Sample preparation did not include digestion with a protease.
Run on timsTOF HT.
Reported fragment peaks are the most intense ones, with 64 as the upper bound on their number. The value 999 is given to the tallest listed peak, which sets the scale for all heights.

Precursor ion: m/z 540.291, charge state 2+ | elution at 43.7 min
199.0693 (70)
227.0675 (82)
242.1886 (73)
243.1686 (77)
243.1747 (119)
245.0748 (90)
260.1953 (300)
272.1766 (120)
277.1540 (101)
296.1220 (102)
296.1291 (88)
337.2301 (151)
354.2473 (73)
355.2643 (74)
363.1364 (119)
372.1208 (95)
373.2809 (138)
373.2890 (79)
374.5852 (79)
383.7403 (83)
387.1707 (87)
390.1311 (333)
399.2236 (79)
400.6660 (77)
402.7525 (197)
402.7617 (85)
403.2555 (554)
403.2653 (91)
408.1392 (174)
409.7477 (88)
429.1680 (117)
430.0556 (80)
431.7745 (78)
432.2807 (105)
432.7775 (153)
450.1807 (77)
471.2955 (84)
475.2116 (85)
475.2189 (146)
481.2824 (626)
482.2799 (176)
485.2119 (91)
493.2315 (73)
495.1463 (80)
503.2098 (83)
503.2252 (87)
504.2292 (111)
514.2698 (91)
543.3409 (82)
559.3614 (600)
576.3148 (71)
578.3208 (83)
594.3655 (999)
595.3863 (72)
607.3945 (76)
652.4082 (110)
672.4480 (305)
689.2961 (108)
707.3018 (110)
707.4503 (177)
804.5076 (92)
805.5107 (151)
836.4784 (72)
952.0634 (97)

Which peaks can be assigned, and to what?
{"y2 +KL": 260.1953, "y3 +L": 373.2809, "y4 +W": 559.3614, "y5 +L": 672.4480, "b2 +ED": 245.0748, "b3 +Y": 408.1392, "b5 +LW": 707.3018, "y2-NH3": 243.1686, "y6-NH3²⁺": 409.7477, "b2-H2O": 227.0675, "b3-H2O": 390.1311, "b4-H2O": 503.2098, "b5-H2O": 689.2961, "internal YLWL": 576.3148}

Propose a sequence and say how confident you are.
- EDYLWLKL (near certain)

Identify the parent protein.
Nuclear pore complex protein Nup93 (Nup93, Q8BJ71), residues 411 to 418.